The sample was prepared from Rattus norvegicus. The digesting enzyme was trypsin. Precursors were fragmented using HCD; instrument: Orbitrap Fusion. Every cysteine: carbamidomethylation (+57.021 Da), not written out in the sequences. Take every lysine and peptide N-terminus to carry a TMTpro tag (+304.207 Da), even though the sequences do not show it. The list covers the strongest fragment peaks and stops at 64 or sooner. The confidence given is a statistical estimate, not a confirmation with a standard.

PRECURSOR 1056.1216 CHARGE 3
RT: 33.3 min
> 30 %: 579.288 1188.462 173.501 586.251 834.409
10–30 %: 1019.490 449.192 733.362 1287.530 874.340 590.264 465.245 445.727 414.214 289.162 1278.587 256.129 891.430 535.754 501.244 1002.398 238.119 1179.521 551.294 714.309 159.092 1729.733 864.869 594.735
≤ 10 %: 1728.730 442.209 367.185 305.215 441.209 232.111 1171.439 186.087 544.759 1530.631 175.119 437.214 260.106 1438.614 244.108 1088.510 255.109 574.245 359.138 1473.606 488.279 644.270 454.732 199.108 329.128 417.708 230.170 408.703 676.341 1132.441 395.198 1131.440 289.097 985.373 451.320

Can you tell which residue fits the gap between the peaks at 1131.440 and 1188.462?
The two peaks differ by 57.022; this matches glycine (G), residue mass 57.021.

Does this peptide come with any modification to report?
The answer is no.

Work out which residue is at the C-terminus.
That is arginine (R).

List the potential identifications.
CNPGTGQCVCPTGWVGEQCQHCGGR 99%

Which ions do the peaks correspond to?
579.288 b2; 1188.462 y10; 586.251 y5; 834.409 b5; 1019.490 b7; 449.192 y4; 733.362 b4; 1287.530 y11; 874.340 y7; 465.245 b1; 289.162 y3; 1278.587 b9; 256.129 int. PGT; 891.430 b6; 1002.398 y8; 238.119 int. PGT-H2O; 1179.521 b8; 551.294 a2; 714.309 y6; 159.092 immonium W; 1729.733 y15 iso1; 864.869 y15++; 594.735 y10++; 1728.730 y15; 442.209 int. PTGW; 305.215 tag ion; 441.209 int. PGTGQ; 232.111 int. CV-CO; 1171.439 y10-NH3; 186.087 int. GQ; 1530.631 y13; 175.119 y1; 260.106 int. CV; 1438.614 b10; 244.108 int. GW; 359.138 int. CPT; 1473.606 y12; 644.270 y11++; 199.108 int. PT; 676.341 b3; 1132.441 y9 iso1; 1131.440 y9; 289.097 int. QC; 985.373 y8-NH3

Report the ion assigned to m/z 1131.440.
You are looking at y9 at m/z 1131.440, which corresponds to the last 9 residues (EQCQHCGGR), charge 1+.

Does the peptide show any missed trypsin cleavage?
Missed cleavages: none.

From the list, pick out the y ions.
y1, y3, y4, y5, y6, y7, y8, y9, y10, y11, y12, y13 and y15.

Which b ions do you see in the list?
b1, b2, b3, b4, b5, b6, b7, b8, b9 and b10.